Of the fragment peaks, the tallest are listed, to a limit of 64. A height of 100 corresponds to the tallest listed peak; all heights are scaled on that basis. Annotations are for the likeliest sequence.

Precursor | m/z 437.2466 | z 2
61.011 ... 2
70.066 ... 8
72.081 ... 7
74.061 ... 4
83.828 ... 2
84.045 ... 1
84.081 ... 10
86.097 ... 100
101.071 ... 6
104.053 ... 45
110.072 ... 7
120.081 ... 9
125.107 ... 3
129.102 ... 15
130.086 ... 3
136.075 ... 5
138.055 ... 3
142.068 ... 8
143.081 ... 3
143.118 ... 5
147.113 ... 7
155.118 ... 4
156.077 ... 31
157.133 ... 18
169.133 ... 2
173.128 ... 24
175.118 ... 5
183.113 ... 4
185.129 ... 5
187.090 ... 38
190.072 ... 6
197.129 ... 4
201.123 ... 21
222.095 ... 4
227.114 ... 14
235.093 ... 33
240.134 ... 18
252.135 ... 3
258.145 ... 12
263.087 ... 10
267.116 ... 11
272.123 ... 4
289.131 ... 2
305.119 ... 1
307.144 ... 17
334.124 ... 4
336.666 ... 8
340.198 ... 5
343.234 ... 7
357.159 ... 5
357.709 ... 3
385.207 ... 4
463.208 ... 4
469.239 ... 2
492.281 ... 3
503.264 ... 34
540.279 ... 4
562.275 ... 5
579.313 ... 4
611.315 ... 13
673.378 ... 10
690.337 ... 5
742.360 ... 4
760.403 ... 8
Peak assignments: y1 at 147.113, y2 at 307.144, y4 at 503.264, y4^2 at 252.135, y7 at 760.403, b2 at 201.123, b3 at 258.145, y1-H2O at 129.102, y1-NH3 at 130.086, y2-H2O at 289.131, b2-H2O at 183.113, b3-H2O at 240.134, a2 at 173.128, int PV-CO at 169.133, int PV at 197.129, int PVC[+57.0215] at 357.159, imm(P) at 70.066, imm(V) at 72.081, imm(K-NH3) at 84.081, imm(L/I) at 86.097
Possible identities:
1. LSGLPVC[+57.0215]K (0.99)
Elemental formula: C38H68N10O11S
Backbone bonds with an ion: 6 of 7
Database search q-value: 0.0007
Protein: L-lactate dehydrogenase (PSYICH_LOCUS1079, A0A9P0CBB3)
Protein positions: 150-157
Protein's organism: Psylliodes chrysocephalus
Residues whose order the peaks leave open: P5-V6

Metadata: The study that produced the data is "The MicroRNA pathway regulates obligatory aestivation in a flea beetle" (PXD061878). Derived from Psylliodes chrysocephalus. Conditions of this sample: material: whole body, adult females (pool of 4). Digestion enzyme: trypsin. Acquired on Q Exactive with HCD.